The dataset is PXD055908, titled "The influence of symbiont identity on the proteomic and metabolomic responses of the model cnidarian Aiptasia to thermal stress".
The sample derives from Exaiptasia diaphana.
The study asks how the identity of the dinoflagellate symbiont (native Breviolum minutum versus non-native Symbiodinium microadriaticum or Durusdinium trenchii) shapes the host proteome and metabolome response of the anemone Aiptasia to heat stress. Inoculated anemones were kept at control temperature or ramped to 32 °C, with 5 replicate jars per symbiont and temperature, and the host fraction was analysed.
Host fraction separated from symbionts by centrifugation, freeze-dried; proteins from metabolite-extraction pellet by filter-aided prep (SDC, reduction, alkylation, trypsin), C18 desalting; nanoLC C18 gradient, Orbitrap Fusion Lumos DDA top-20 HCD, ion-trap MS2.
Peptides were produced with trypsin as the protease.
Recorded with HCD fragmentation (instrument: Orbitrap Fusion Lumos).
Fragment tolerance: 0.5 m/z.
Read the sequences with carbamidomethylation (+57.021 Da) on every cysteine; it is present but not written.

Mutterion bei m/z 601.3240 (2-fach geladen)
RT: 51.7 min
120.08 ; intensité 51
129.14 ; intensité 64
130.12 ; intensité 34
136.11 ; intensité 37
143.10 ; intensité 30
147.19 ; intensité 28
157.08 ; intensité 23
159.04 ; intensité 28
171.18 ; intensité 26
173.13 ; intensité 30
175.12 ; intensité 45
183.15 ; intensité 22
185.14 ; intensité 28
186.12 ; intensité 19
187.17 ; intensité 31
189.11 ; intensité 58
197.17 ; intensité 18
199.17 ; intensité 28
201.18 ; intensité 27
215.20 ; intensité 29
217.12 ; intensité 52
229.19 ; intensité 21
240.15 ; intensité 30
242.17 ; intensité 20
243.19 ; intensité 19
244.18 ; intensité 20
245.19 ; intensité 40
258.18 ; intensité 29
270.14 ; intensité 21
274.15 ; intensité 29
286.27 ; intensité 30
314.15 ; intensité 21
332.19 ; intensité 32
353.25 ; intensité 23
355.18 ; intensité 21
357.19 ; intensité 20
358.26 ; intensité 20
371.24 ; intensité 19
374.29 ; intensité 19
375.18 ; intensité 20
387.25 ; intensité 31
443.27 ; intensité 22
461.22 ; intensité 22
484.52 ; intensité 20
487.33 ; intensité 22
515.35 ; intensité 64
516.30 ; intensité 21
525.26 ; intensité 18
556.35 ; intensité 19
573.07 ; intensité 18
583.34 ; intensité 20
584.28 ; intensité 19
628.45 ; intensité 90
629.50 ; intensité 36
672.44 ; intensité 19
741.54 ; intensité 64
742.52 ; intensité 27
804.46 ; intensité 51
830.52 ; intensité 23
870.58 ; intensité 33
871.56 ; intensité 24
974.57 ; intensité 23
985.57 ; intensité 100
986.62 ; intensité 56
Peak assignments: 157.08 y1-H2O, 175.12 y1, 189.11 a2, 199.17 b2-H2O, 217.12 b2, 274.15 y2, 314.15 b3-H2O, 332.19 b3, 371.24 y6++, 387.25 y3, 443.27 b4-H2O, 461.22 b4, 515.35 y4, 516.30 y4 isotope, 556.35 b5-H2O, 628.45 y5, 629.50 y5 isotope, 741.54 y6, 742.52 y6 isotope, 870.58 y7, 985.57 y8, 986.62 y8 isotope
Best match: SEDELLQIVR - 99%
Chemical formula: C51H88N14O19 | Theoretical neutral mass: 1200.6350 Da | Precursor mass error: -1.3 ppm | Explained intensity: 44% | Cleavages seen: 8 of 9 | Precursor neutral mass: 1200.633 Da | Order taken from the database: S1-E2